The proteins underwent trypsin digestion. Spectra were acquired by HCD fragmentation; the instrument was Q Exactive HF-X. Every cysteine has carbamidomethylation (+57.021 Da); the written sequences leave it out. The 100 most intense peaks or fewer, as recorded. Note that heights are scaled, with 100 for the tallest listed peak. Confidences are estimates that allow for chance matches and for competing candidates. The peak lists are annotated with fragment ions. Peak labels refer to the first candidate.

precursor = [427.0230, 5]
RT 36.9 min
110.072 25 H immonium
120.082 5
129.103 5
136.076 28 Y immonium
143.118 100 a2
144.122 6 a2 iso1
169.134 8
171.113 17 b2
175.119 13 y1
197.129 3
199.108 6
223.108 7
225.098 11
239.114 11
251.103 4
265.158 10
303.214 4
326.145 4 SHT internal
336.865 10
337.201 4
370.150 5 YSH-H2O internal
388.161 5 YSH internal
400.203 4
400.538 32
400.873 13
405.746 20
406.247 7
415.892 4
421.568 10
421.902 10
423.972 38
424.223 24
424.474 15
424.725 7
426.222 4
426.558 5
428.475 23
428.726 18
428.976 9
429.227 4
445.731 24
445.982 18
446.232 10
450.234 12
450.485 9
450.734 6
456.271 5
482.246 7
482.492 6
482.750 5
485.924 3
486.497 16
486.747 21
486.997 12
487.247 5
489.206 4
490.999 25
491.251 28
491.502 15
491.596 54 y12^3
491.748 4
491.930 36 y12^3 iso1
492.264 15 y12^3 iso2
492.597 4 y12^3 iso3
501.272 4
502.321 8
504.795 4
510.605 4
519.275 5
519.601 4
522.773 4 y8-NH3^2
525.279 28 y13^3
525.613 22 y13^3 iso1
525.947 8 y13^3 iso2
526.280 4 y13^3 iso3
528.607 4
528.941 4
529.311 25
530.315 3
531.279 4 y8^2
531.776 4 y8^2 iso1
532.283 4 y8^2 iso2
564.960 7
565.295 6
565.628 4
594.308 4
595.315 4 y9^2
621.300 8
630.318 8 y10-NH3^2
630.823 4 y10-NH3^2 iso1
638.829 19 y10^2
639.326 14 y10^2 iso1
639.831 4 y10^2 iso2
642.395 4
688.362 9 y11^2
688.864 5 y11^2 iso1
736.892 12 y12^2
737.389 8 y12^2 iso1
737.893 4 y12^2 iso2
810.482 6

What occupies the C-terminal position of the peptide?
Arginine [R].

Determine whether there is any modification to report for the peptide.
No, nothing to report.

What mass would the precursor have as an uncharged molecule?
2130.079 Da, obtained as 5 × (m/z − 1.00728).

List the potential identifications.
GIYSHTPVSQGRPEQYRR [99%]

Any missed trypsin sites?
Missed cleavages: 1; C-terminal to R17.

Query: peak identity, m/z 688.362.
m/z 688.362 represents y11^2, namely the last 11 residues (VSQGRPEQYRR), charge 2+.

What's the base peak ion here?
m/z 143.118, ion a2, the first 2 residues (GI), charge 1+, minus CO.

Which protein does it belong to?
Tubulointerstitial nephritis antigen-like (Tinagl1, Q99JR5), residues 378 to 395.